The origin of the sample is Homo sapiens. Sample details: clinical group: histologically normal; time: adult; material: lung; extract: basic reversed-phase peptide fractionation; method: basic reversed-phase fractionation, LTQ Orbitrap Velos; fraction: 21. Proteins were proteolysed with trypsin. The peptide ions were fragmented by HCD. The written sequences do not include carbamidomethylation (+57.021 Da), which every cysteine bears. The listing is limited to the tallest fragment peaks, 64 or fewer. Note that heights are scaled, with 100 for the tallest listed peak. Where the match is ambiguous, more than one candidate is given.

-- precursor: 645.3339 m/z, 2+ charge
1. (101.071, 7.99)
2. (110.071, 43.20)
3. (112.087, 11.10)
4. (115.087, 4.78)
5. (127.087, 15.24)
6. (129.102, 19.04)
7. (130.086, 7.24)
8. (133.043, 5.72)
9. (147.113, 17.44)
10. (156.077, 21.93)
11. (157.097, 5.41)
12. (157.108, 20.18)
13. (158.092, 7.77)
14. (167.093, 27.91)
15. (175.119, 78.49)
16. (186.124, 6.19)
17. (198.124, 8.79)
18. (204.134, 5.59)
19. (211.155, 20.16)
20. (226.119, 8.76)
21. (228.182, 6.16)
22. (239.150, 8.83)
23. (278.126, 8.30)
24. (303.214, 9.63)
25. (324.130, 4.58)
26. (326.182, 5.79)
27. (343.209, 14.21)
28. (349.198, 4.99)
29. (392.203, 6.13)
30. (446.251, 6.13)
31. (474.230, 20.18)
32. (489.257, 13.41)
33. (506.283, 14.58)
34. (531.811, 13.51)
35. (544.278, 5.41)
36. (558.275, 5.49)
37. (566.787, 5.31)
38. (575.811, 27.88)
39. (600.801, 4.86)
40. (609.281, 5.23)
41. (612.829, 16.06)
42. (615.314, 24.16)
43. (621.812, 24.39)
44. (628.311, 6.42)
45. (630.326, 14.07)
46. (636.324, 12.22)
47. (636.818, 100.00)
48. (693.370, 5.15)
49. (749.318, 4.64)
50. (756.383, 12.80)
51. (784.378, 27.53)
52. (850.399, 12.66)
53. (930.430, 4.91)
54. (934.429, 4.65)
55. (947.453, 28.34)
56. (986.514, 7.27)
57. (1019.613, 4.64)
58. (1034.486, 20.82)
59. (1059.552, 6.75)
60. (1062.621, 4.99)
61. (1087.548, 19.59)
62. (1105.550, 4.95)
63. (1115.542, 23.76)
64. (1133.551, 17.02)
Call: RVSPPSCPPHR
Estimated confidence: 99%
Chemical formula: C54H88N20O15S | Theoretical neutral mass: 1288.6459 Da | Precursor mass error: +5.7 ppm | Measured neutral mass: 1288.653 Da | Residues the ladder does not order: P5-C7, P8-H10
Assigned peaks: {"immonium H": 110.071, "immonium R-NH3": 112.087, "immonium C(cam)": 133.043, "y1-H2O": 157.108, "y1-NH3": 158.092, "y1": 175.119, "a2": 228.182, "b2-NH3": 239.150, "b3-NH3": 326.182, "b3": 343.209, "y3-NH3": 392.203, "y8 2+": 474.230, "y4-NH3": 489.257, "y4": 506.283, "b10 2+": 558.275, "precursor-H2O 2+": 636.324, "precursor-NH3 2+": 636.818, "a7": 756.383, "b7": 784.378, "y7": 850.399, "y8-NH3": 930.430, "y8": 947.453, "y9": 1034.486, "a10": 1087.548, "b10": 1115.542, "y10": 1133.551}